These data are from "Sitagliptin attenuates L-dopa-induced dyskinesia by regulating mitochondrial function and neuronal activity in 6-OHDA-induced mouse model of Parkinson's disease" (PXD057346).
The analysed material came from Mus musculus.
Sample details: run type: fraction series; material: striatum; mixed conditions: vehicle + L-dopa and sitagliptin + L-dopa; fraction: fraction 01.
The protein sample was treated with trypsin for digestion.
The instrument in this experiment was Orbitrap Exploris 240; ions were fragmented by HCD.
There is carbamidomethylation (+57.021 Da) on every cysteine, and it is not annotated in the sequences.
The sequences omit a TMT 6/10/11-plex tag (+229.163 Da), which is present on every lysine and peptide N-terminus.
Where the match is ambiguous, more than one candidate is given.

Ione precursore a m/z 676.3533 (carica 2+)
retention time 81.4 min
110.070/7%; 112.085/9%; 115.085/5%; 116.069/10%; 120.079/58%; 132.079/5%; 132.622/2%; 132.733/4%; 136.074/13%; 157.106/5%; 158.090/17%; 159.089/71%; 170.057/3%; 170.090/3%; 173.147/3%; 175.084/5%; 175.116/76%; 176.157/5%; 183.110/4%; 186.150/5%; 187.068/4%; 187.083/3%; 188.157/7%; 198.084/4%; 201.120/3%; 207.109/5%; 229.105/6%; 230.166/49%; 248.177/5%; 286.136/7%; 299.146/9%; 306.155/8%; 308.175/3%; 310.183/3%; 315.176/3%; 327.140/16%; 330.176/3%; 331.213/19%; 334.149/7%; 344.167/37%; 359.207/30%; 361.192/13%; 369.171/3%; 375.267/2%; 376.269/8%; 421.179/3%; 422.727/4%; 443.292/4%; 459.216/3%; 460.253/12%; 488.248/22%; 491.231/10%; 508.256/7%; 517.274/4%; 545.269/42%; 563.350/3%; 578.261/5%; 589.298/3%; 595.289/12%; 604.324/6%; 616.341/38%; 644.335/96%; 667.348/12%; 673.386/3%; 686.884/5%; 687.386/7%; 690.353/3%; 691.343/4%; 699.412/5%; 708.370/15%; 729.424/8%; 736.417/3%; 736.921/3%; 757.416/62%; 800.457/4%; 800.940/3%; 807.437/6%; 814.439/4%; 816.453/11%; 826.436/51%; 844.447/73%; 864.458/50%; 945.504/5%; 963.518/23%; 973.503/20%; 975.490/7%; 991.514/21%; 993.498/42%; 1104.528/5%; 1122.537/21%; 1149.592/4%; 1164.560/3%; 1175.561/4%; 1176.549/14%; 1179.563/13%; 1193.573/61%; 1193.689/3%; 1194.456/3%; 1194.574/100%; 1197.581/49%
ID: EQ[+0.9840]GVLSFWR
P(correct): 99%
Other candidates: none close
Mods: deamidation on Q2
Chemical formula: C60[13C]4H95N14[15N]O17
Calculated mass: 1350.7135 Da
Precursor error: -15.9 ppm
Explained intensity: 68%
Bond coverage: 8 of 8
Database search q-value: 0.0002
Measured neutral mass: 1350.692 Da
Peaks accounted for: 112.085 -> imm. R-NH3; 120.079 -> imm. F; 157.106 -> y1-H2O; 158.090 -> y1-NH3; 159.089 -> imm. W; 175.116 -> y1; 183.110 -> internal LS-H2O; 187.068 -> internal Q[+0.9840]G; 201.120 -> internal LS; 230.166 -> cleaved tag; 286.136 -> internal Q[+0.9840]GV; 306.155 -> internal FW-CO; 331.213 -> a1; 334.149 -> internal FW; 344.167 -> y2-NH3; 359.207 -> b1; 361.192 -> y2; 421.179 -> internal SFW; 460.253 -> a2; 488.248 -> b2; 491.231 -> y3-NH3; 508.256 -> y3; 517.274 -> a3; 545.269 -> b3; 578.261 -> y4-NH3; 595.289 -> y4; 616.341 -> a4; 644.335 -> b4; 667.348 -> precursor-H2O++; 691.343 -> y5-NH3; 708.370 -> y5; 729.424 -> a5; 757.416 -> b5; 807.437 -> y6; 816.453 -> a6; 826.436 -> b6-H2O; 844.447 -> b6; 864.458 -> y7; 963.518 -> a7; 973.503 -> b7-H2O; 975.490 -> y8-H2O; 991.514 -> b7; 993.498 -> y8